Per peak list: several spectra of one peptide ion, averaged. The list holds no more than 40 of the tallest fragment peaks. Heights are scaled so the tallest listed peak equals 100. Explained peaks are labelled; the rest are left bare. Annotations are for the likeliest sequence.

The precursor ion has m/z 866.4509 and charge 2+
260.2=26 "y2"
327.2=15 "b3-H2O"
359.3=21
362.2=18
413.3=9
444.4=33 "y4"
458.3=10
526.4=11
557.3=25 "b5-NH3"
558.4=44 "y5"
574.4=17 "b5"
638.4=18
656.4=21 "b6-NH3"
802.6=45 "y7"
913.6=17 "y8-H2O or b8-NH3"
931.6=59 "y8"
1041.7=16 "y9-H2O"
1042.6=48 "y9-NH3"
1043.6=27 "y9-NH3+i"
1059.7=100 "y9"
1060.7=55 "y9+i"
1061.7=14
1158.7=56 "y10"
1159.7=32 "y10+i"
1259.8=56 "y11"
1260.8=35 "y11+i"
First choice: TNEQTVQEMLNLAIK (prob. 0.99)
Mods: none
Stretches of unproven order: T1-Q4, M9-L10, L12-A13, I14-K15

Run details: Taxonomy: Zea mays. Which fragmentation method? HCD. Fragment m/z values are accurate only to about 0.5.